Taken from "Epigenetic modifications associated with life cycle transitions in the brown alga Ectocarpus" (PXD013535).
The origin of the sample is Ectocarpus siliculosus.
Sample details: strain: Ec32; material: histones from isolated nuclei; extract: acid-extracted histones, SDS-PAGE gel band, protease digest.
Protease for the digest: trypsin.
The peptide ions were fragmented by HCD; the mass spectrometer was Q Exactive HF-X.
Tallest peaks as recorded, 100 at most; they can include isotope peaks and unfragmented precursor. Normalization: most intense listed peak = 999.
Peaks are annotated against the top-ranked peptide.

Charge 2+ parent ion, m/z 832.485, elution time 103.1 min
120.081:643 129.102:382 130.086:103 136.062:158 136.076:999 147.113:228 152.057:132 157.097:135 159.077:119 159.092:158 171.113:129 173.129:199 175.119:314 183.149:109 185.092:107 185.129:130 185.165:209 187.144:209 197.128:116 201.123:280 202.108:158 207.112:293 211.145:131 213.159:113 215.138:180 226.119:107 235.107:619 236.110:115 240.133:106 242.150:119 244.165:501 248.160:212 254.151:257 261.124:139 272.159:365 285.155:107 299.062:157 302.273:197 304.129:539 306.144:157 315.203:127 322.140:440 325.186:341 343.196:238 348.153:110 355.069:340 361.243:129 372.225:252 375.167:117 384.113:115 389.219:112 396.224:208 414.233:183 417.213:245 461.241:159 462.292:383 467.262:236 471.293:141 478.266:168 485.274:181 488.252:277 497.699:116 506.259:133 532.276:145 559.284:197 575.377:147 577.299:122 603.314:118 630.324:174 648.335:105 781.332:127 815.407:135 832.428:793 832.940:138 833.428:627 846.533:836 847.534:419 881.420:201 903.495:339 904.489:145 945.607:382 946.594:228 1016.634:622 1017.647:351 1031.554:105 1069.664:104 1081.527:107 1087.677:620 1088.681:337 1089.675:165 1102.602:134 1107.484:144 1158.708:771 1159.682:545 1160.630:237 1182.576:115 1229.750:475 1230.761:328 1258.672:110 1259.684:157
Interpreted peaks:
129.10 → y1-H2O
130.09 → y1-NH3
136.08 → immonium Y
147.11 → y1
157.10 → int. VG
159.08 → int. AS
171.11 → int. AV
173.13 → int. SL-CO
185.13 → int. LA
187.14 → int. TL-CO
197.13 → int. TL-H2O
201.12 → int. SL
207.11 → a2
215.14 → int. TL
235.11 → b2
236.11 → b2 isotope
242.15 → int. AAV
248.16 → y2
254.15 → int. ASL-H2O
272.16 → int. ASL
285.16 → int. AAAA
304.13 → b3-H2O
322.14 → b3
343.20 → int. ASLA
361.24 → y3
417.21 → b4-H2O
462.29 → y4
478.27 → a5
488.25 → b5-H2O
506.26 → b5
559.28 → b6-H2O
575.38 → y5
577.30 → b6
630.32 → b7-H2O
648.34 → b7
846.53 → y8
847.53 → y8 isotope
945.61 → y9
1016.63 → y10
1069.66 → y11-H2O
1087.68 → y11
1088.68 → y11 isotope
1089.68 → y11 2nd isotope
1158.71 → y12
1229.75 → y13
1230.76 → y13 isotope
Best match: YASLAAAAVGTLLTLTK, near certain, 99%
PTMs: none | Formula: C76H130N18O23 | Share of listed intensity explained: 55% | Cleavages seen: 13 of 16 | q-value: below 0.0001 | Protein match: YeeE/YedE family protein (Esi_0050_0039, D7G370) | Protein positions: 139-155 | Taxon: Ectocarpus siliculosus | Neutral mass: 1662.955 Da | Order not shown by the fragments: Y1-A2, G10-L12